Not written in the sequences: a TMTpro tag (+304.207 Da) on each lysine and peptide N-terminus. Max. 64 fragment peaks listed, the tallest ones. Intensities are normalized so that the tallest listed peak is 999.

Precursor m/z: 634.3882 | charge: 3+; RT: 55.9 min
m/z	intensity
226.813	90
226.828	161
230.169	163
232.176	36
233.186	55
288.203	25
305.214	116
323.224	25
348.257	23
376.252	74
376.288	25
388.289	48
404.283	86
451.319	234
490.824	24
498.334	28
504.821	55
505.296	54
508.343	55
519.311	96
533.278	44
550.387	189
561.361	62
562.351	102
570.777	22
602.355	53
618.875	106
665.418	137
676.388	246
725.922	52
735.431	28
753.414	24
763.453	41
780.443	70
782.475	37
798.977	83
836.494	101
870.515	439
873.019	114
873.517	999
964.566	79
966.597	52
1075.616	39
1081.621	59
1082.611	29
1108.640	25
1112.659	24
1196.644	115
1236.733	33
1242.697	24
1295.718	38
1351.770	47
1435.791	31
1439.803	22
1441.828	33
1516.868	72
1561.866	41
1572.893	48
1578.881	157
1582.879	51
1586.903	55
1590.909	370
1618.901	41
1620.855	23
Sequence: AEKALDDVK, probability 99%
Chemical formula: C66[13C]21H148N14[15N]6O25
Monoisotopic mass: 1900.1451 Da
Error: -1.2 ppm
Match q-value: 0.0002
Residues whose order the peaks leave open: none
Labelled peaks:
305.214 → tag ion
348.257 → a_1+
376.252 → b_1+
451.319 → y_1+
504.821 → b_4++
505.296 → b_2+
550.387 → y_2+
561.361 → b_5++
618.875 → b_6++
665.418 → y_3+
676.388 → b_7++
725.922 → b_8++
763.453 → y_8++
780.443 → y_4+
964.566 → y_6+
1236.733 → b_6+
1351.770 → b_7+

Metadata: Proteins were subjected to digestion with trypsin. Acquired on Orbitrap Fusion Lumos.